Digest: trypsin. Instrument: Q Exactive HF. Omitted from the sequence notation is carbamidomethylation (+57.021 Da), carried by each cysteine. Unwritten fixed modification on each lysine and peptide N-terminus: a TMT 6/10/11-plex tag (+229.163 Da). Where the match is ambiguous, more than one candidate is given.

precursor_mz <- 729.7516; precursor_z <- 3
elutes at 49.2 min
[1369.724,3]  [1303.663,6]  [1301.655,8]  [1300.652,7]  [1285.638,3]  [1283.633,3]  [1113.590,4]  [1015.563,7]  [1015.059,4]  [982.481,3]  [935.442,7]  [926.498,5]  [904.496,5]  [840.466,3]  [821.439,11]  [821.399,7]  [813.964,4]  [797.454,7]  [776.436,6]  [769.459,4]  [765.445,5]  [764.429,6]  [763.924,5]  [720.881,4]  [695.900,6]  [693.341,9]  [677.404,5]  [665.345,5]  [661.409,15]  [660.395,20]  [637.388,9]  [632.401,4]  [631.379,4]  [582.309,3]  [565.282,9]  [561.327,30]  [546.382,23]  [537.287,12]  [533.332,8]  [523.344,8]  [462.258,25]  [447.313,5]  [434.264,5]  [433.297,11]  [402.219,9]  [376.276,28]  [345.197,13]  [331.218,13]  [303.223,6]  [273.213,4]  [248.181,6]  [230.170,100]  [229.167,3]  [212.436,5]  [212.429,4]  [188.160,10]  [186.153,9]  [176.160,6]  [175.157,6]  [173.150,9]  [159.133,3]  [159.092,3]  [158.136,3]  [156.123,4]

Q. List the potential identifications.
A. TMVVHEKQDDLGK
Estimated confidence: 99%
Other possibilities: none found

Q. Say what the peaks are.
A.
230.170,tag ion
303.223,a1
331.218,b1
376.276,y1
433.297,y2
434.264,a2
462.258,b2
533.332,a3
546.382,y3
561.327,b3
631.379,y7(2+)
632.401,a4
660.395,b4
661.409,y4
695.900,y8(2+)
763.924,b9(2+)
764.429,y9(2+)
769.459,a5
776.436,y5
797.454,b5
813.964,y10(2+)
821.439,b10(2+)
904.496,y6
926.498,b6
Another precursor seems to contribute: DGYQQNFK, charge 2, m/z 729.39; its peaks: b2 402.219, y2 523.344, b3 565.282, y3 637.388, b4 693.341, y4 765.445, b5 821.399, b6 935.442, y7 1113.590